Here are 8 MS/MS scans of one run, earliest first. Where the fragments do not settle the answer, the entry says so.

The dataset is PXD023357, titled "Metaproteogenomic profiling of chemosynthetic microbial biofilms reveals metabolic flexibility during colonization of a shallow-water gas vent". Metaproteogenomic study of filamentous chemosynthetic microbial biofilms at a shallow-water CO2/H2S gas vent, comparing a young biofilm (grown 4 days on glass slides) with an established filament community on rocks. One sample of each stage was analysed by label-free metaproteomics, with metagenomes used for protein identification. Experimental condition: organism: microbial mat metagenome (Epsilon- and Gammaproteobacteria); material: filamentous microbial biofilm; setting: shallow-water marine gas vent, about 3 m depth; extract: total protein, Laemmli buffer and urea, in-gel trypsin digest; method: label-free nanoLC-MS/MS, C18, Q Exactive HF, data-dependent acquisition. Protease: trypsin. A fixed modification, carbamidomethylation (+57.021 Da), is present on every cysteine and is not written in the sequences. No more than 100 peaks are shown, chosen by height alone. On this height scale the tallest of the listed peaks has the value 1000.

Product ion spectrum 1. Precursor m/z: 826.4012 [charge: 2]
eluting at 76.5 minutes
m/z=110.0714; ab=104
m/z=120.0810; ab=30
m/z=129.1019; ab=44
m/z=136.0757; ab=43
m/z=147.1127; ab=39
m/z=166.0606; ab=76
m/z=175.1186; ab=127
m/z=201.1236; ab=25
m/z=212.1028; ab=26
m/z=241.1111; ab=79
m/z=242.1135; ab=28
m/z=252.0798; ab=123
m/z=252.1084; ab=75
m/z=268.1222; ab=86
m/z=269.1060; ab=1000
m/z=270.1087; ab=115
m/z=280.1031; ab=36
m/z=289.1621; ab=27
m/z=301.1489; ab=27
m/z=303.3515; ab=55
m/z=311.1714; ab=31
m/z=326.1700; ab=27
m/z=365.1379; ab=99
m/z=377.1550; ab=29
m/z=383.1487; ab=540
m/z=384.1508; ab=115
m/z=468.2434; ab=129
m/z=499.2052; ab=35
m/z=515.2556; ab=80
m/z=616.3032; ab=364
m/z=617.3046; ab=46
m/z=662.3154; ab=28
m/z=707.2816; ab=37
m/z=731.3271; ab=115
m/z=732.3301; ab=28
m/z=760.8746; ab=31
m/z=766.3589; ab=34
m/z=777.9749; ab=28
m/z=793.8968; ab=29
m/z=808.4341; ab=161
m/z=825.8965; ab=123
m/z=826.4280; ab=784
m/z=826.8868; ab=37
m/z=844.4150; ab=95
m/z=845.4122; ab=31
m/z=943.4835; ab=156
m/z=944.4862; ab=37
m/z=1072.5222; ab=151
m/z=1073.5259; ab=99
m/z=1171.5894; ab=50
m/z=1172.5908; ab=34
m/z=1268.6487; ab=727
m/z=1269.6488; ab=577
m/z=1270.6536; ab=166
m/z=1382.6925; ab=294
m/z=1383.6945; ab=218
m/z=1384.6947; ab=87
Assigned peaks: 175.1186 -> y1 +R, 289.1621 -> y2 +N, 515.2556 -> y4 +PE, 616.3032 -> y5 +T, 731.3271 -> y6 +D, 844.4150 -> y7 +I, 943.4835 -> y8 +V, 1072.5222 -> y9 +E, 1171.5894 -> y10 +V, 1268.6487 -> y11 +P, 1382.6925 -> y12 +N, 269.1060 -> b2 +MH, 383.1487 -> b3 +N, 365.1379 -> b3-H2O, 241.1111 -> a2, 825.8965 -> precursor++, 212.1028 -> internal NP, 252.1084 -> internal HN, 311.1714 -> internal NPV, 326.1700 -> internal PVE, 110.0714 -> imm(H), 242.1135 -> a2 isotope, 270.1087 -> b2 isotope, 384.1508 -> b3 isotope, 617.3046 -> y5 isotope, 732.3301 -> y6 isotope, 845.4122 -> y7 isotope, 944.4862 -> y8 isotope, 1073.5259 -> y9 isotope, 1172.5908 -> y10 isotope, 1269.6488 -> y11 isotope, 1270.6536 -> y11 2nd isotope, 1383.6945 -> y12 isotope, 1384.6947 -> y12 2nd isotope
Match: MHNPVEVIDTPENR isolated at M+1
Assignment confidence: 99%
Other contenders: nothing close

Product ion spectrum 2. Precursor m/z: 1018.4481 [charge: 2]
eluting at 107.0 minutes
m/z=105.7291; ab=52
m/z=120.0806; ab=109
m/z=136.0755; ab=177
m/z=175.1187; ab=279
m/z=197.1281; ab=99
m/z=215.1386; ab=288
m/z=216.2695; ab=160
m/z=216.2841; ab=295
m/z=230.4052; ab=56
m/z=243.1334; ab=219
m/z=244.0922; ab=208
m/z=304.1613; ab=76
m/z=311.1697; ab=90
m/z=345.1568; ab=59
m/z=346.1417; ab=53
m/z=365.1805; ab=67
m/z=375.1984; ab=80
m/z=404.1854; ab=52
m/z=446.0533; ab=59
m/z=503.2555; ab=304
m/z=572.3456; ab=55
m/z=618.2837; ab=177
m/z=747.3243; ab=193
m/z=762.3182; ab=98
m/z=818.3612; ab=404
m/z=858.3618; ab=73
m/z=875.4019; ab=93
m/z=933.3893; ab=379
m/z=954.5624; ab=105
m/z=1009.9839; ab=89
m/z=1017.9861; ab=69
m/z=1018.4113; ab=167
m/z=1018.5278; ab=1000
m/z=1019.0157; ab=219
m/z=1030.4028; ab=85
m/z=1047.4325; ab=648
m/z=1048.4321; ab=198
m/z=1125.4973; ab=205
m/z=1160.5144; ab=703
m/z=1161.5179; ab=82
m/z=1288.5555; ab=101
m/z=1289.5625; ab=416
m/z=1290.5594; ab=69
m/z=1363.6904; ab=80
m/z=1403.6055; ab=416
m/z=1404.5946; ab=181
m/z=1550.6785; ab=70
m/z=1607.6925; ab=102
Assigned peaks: 175.1187 -> y1 +R, 304.1613 -> y2 +E, 375.1984 -> y3 +A, 503.2555 -> y4 +Q, 618.2837 -> y5 +D, 818.3612 -> y7 +AE, 933.3893 -> y8 +D, 1047.4325 -> y9 +N, 1160.5144 -> y10 +L, 1403.6055 -> y12 +NE, 1550.6785 -> y13 +F, 1607.6925 -> y14 +G, 243.1334 -> b2 +EL, 747.3243 -> b7, 1289.5625 -> b12, 1030.4028 -> y9-NH3, 858.3618 -> b8-H2O, 215.1386 -> a2, 244.0922 -> internal NE, 120.0806 -> imm(F), 1048.4321 -> y9 isotope, 1161.5179 -> y10 isotope, 1290.5594 -> b12 isotope
Match: ELAN[Deamidated]GFNELNDAEDQAER
Assignment confidence: 90%
Other contenders: nothing close

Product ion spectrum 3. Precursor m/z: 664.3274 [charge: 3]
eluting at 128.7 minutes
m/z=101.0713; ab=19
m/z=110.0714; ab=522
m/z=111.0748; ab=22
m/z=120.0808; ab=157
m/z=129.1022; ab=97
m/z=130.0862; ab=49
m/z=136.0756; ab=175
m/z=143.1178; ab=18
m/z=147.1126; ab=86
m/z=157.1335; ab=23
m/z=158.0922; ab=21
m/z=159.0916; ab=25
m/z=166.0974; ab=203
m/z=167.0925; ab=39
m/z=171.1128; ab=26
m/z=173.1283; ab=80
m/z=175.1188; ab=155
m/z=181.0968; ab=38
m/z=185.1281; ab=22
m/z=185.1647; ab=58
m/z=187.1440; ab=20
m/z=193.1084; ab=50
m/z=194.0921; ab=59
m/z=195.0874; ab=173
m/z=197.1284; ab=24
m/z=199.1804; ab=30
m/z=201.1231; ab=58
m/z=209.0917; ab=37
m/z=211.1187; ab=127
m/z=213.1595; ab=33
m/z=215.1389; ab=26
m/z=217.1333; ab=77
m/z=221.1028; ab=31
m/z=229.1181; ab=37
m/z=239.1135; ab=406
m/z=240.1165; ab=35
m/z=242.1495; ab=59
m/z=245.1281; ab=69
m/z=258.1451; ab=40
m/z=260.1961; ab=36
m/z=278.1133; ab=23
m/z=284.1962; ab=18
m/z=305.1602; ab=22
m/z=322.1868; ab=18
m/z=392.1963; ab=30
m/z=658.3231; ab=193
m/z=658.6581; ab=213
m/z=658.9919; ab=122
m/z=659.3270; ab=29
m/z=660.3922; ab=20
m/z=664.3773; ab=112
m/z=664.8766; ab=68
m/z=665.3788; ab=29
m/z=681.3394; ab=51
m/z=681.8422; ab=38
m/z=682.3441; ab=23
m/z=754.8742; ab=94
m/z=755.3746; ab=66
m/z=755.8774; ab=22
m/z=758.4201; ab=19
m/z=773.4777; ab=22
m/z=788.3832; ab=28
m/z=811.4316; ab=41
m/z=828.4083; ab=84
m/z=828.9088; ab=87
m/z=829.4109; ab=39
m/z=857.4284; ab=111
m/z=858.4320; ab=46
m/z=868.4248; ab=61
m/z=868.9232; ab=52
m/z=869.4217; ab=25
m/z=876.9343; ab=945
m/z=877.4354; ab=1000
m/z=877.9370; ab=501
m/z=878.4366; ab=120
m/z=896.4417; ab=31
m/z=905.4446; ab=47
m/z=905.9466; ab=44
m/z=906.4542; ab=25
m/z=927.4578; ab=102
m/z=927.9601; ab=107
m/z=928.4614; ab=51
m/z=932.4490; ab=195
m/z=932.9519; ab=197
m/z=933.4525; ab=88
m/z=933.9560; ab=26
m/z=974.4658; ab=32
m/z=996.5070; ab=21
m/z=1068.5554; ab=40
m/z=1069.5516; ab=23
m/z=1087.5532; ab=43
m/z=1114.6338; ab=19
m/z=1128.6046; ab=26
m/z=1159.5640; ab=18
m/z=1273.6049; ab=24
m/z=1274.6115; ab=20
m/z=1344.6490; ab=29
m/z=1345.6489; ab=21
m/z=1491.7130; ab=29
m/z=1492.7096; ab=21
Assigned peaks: 175.1188 -> y1 +R, 322.1868 -> y2 +F, 857.4284 -> y6, 681.3394 -> y10++, 754.8742 -> y11++ +F, 828.4083 -> y12++ +F, 876.9343 -> y13++ +P, 927.4578 -> y14++ +T, 239.1135 -> b2 +HT, 158.0922 -> y1-NH3, 305.1602 -> y2-NH3, 996.5070 -> y7-NH3, 1159.5640 -> y8-NH3, 1273.6049 -> y9-NH3, 1344.6490 -> y10-NH3, 1491.7130 -> y11-NH3, 868.4248 -> y13-NH3++, 221.1028 -> b2-H2O, 211.1187 -> a2, 658.3231 -> precursor-H2O+++, 217.1333 -> internal PF-CO, 245.1281 -> internal PF, 278.1133 -> internal NY, 392.1963 -> internal PFF, 101.0713 -> imm(Q), 110.0714 -> imm(H), 120.0808 -> imm(F), 136.0756 -> imm(Y), 111.0748 -> imm(H) isotope, 240.1165 -> b2 isotope, 658.6581 -> precursor-H2O+++ isotope, 658.9919 -> precursor-H2O+++ 2nd isotope, 659.3270 -> precursor-H2O+++ 3rd isotope, 681.8422 -> y10++ isotope, 682.3441 -> y10++ 2nd isotope, 755.3746 -> y11++ isotope, 755.8774 -> y11++ 2nd isotope, 828.9088 -> y12++ isotope, 829.4109 -> y12++ 2nd isotope, 858.4320 -> y6 isotope, 868.9232 -> y13-NH3++ isotope, 869.4217 -> y13-NH3++ 2nd isotope, 877.4354 -> y13++ isotope, 877.9370 -> y13++ 2nd isotope, 878.4366 -> y13++ 3rd isotope, 927.9601 -> y14++ isotope, 928.4614 -> y14++ 2nd isotope, 1274.6115 -> y9-NH3 isotope, 1345.6489 -> y10-NH3 isotope, 1492.7096 -> y11-NH3 isotope
Match: HTPFFANYRPQFYFR
Assignment confidence: 90%
Other contenders: nothing close

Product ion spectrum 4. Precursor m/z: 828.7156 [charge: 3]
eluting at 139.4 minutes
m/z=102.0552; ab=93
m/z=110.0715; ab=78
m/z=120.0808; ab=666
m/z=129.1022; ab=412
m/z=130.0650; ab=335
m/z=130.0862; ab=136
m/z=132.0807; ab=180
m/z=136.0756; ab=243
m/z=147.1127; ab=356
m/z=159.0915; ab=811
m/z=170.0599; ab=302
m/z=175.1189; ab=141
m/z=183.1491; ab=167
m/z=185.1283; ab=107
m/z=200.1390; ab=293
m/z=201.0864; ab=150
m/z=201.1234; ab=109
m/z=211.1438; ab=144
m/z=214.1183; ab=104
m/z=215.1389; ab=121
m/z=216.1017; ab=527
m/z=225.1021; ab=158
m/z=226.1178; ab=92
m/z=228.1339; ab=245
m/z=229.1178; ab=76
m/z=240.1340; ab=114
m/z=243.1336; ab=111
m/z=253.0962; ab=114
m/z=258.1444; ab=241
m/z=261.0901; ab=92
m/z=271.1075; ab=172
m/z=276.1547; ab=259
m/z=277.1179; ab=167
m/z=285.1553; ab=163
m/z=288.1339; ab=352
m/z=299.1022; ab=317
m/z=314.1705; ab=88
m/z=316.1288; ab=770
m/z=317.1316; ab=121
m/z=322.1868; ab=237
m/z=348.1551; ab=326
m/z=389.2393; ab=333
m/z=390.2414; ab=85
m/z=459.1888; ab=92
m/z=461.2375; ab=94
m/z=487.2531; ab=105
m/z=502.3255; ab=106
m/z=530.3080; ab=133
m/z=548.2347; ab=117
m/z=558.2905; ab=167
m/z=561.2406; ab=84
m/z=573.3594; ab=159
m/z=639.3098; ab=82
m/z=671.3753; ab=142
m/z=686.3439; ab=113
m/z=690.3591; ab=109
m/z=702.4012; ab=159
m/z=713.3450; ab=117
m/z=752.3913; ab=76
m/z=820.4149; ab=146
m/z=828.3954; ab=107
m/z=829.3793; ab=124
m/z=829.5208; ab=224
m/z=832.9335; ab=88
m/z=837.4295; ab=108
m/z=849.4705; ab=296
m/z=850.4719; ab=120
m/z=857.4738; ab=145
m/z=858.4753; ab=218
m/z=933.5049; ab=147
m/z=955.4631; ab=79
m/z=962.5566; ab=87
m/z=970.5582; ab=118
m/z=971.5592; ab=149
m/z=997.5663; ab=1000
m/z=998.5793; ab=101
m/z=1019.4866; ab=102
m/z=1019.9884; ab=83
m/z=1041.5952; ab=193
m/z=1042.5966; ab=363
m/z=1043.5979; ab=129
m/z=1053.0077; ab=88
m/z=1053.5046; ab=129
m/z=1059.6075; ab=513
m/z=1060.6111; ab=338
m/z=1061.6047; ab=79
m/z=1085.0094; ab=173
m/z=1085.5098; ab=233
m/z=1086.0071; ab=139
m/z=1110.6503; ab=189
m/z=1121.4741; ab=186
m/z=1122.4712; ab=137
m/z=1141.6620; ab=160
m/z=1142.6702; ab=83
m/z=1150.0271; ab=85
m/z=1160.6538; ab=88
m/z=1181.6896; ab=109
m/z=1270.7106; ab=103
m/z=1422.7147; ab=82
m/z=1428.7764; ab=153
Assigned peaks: no ion series assigned
Match: no peptide assigned

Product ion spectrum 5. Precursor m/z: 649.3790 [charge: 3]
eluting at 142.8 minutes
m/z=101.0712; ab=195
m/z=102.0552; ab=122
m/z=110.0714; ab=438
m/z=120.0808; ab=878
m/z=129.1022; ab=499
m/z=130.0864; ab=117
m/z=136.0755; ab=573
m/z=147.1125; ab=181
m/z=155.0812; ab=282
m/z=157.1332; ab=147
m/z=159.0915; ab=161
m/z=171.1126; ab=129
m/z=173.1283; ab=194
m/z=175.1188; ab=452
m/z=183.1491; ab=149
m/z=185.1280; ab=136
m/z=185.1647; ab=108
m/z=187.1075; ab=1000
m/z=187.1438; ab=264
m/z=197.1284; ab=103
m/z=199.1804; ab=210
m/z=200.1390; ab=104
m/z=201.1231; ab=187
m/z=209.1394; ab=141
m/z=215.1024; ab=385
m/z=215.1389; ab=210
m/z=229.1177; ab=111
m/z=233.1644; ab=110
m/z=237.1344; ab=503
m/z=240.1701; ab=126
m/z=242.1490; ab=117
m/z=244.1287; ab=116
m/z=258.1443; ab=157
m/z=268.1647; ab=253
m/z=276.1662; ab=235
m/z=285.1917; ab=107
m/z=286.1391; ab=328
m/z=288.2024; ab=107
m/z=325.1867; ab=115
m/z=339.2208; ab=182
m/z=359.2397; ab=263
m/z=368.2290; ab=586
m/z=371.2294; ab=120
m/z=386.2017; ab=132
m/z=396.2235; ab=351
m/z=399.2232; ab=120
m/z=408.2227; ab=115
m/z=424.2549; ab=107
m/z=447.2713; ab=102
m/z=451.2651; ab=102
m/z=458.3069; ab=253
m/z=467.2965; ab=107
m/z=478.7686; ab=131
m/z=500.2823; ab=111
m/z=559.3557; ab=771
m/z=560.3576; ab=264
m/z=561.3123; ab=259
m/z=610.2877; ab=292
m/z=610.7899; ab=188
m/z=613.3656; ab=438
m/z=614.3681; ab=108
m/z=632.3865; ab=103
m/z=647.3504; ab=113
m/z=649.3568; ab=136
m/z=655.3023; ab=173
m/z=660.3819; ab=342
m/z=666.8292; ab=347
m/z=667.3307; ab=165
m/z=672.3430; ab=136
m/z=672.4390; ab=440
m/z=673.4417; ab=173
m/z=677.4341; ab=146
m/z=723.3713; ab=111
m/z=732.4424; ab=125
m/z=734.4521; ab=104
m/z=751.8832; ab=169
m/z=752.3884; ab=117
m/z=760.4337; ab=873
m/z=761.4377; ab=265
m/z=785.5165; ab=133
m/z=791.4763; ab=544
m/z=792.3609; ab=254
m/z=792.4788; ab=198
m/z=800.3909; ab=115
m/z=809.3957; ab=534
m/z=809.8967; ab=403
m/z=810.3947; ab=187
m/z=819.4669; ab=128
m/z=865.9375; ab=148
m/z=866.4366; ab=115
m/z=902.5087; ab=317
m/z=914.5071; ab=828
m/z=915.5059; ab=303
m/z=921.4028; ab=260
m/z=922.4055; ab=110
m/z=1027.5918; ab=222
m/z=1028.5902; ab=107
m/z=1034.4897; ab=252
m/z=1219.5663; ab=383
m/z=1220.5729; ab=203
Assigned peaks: 368.2290 -> y3 +HVI, 467.2965 -> y4 +V, 677.4341 -> y6 +PL, 339.2208 -> y6++, 734.4521 -> y7 +G, 791.4763 -> y8 +G, 500.2823 -> b5, 613.3656 -> b6 +I, 760.4337 -> b7 +F, 914.5071 -> b9 +PG, 1027.5918 -> b10 +L, 902.5087 -> y9-NH3, 325.1867 -> b3-NH3, 732.4424 -> a7, 268.1647 -> internal PGL, 386.2017 -> internal NSAI, 396.2235 -> internal PGLQ, 447.2713 -> internal PLVH, 101.0712 -> imm(Q), 110.0714 -> imm(H), 120.0808 -> imm(F), 614.3681 -> b6 isotope, 761.4377 -> b7 isotope, 792.4788 -> y8 isotope, 915.5059 -> b9 isotope, 1028.5902 -> b10 isotope
Match: KVNSAIFPGLQGGPLVHVI
Assignment confidence: 99%
Other contenders: nothing close

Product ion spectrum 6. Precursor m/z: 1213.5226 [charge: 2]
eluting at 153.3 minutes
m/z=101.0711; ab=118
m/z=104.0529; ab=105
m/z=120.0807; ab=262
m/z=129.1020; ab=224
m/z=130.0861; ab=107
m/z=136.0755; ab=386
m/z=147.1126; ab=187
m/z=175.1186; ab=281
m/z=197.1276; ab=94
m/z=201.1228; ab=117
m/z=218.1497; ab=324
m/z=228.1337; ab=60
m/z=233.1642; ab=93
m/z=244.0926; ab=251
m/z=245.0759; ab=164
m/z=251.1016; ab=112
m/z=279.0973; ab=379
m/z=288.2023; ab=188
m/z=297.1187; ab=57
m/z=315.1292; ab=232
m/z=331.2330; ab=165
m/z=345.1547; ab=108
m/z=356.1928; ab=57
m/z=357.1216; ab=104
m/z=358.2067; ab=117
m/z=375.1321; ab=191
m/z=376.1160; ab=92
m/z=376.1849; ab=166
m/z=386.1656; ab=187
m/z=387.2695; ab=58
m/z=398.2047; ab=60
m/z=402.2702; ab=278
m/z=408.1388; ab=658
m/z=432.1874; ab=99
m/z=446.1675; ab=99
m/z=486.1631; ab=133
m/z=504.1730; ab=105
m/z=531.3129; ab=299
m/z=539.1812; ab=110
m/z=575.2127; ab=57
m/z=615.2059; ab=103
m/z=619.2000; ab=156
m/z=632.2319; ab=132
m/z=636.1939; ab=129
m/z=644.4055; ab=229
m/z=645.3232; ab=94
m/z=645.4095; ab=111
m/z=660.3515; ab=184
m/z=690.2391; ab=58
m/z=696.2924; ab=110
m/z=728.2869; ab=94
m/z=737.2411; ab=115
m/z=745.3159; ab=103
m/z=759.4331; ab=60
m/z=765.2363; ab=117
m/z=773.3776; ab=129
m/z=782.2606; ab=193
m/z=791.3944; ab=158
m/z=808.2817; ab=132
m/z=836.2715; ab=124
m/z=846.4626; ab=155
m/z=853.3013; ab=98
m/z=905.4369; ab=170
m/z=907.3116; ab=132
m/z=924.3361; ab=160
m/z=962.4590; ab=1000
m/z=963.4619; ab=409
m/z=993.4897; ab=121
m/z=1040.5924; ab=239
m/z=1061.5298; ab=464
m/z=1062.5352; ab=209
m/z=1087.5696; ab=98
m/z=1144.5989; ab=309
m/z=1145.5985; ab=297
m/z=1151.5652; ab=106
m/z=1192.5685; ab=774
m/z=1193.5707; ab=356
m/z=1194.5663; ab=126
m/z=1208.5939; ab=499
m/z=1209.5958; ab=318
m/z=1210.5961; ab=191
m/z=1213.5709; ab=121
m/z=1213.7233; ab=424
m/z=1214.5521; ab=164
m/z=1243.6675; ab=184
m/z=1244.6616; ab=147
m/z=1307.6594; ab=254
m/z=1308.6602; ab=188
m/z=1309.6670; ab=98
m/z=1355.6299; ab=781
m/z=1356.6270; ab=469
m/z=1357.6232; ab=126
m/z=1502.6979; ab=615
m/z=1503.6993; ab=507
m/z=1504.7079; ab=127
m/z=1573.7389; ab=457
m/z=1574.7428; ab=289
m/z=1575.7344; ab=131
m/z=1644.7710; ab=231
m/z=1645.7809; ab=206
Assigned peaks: no ion series assigned
Match: none found

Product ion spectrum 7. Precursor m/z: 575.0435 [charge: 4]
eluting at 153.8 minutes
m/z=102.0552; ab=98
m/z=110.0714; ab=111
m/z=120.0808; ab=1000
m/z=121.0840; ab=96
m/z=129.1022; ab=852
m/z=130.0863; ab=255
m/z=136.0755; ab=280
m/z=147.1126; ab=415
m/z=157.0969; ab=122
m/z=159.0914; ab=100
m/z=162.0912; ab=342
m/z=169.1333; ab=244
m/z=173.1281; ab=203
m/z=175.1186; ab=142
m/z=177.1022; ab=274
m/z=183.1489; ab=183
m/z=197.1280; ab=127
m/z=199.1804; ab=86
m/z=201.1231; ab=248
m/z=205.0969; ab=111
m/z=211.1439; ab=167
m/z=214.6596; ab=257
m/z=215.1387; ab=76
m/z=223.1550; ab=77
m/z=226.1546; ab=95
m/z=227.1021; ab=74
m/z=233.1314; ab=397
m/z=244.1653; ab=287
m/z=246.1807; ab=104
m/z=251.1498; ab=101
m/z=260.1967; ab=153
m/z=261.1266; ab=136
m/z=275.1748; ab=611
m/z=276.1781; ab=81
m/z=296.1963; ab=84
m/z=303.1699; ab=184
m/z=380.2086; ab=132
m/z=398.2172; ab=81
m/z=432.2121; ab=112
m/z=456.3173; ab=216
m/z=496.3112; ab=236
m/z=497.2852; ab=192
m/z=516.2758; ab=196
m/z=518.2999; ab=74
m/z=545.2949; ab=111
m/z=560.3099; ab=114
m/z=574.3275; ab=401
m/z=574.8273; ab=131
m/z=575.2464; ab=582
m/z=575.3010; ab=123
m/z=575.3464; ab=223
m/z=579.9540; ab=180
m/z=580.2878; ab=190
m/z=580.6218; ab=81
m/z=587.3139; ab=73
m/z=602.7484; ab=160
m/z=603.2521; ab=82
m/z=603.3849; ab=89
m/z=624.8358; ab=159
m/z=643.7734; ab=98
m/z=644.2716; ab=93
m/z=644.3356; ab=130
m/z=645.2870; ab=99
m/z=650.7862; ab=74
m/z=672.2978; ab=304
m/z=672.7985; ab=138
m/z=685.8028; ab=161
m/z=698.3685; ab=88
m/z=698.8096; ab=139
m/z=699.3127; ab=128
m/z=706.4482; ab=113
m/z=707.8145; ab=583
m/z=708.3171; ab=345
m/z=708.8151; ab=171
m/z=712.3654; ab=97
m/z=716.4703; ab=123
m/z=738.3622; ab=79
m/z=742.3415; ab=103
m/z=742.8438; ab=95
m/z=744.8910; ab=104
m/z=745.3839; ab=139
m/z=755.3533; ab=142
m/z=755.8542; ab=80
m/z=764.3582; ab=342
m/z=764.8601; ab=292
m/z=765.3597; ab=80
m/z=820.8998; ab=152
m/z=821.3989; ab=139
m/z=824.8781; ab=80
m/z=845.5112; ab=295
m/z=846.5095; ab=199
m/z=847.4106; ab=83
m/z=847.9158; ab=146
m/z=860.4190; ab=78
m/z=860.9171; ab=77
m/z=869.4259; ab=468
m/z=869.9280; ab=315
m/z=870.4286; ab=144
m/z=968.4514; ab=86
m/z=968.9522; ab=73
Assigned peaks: 147.1126 -> y1 +K, 244.1653 -> y2 +P, 516.2758 -> y6, 587.3139 -> y7 +A, 644.3356 -> y8 +G, 745.3839 -> y9 +T, 672.2978 -> y15++, 707.8145 -> y16++ +A, 764.3582 -> y17++ +L, 820.8998 -> y18++ +L, 869.4259 -> y19++ +P, 261.1266 -> b2 +M[Oxidation]L, 560.3099 -> b5 +SIV, 129.1022 -> y1-H2O, 130.0863 -> y1-NH3, 226.1546 -> y2-H2O, 698.8096 -> y16-H2O++, 755.3533 -> y17-H2O++, 860.4190 -> y19-H2O++, 197.1280 -> b2-CH4SO, 496.3112 -> b5-CH4SO, 706.4482 -> b7-CH4SO, 233.1314 -> a2, 120.0808 -> imm(F), 121.0840 -> imm(F) isotope, 672.7985 -> y15++ isotope, 699.3127 -> y16-H2O++ isotope, 708.3171 -> y16++ isotope, 708.8151 -> y16++ 2nd isotope, 755.8542 -> y17-H2O++ isotope, 764.8601 -> y17++ isotope, 765.3597 -> y17++ 2nd isotope, 821.3989 -> y18++ isotope, 860.9171 -> y19-H2O++ isotope, 869.9280 -> y19++ isotope, 870.4286 -> y19++ 2nd isotope
Match: M[Oxidation]LSIVPLLAGGGLFETGAGGSAPK plus a calcium ion in place of two protons (+37.947 Da), site not determined
Assignment confidence: 90%
Other contenders: nothing close

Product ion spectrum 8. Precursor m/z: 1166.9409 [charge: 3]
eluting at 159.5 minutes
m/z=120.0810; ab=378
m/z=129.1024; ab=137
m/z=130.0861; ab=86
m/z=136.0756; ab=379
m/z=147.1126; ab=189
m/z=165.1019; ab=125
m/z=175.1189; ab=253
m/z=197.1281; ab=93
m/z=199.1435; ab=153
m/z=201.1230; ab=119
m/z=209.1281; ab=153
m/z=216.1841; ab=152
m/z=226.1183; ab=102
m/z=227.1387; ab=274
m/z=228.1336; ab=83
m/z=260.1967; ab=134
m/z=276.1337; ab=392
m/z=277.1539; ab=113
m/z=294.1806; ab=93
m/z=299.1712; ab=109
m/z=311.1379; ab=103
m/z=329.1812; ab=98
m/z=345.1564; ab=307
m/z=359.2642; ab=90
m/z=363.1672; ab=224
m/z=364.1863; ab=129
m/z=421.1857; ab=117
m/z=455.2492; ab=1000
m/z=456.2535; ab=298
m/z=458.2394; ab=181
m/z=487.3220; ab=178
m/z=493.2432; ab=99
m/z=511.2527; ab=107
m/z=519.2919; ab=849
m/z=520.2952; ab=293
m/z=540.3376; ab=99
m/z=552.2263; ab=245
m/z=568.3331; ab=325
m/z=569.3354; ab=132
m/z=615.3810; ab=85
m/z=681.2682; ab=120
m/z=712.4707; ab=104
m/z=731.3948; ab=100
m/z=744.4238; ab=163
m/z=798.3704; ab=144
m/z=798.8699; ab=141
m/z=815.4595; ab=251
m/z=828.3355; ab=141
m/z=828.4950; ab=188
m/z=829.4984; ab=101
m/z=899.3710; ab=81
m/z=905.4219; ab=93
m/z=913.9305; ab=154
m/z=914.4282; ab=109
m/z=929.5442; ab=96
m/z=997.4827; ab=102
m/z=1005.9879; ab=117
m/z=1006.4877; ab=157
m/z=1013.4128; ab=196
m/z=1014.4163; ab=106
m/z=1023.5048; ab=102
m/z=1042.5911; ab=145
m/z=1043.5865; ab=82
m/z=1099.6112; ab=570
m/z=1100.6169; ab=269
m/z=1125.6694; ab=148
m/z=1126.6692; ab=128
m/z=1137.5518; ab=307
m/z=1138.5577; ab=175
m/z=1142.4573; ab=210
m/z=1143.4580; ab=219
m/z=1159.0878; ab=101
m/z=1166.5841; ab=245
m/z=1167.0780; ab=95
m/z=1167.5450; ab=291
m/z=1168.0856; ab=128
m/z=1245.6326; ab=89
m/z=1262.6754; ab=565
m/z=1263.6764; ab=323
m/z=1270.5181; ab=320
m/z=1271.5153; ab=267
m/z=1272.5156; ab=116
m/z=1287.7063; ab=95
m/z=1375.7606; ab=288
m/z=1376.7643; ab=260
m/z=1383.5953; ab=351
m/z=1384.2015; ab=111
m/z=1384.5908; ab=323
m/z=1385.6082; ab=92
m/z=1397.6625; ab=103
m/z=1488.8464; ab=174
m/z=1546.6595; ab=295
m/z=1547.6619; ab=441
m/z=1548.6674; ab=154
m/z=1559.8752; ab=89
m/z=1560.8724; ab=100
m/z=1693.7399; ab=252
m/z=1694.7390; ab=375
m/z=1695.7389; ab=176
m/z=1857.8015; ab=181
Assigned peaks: no ion series assigned
Match: no peptide assigned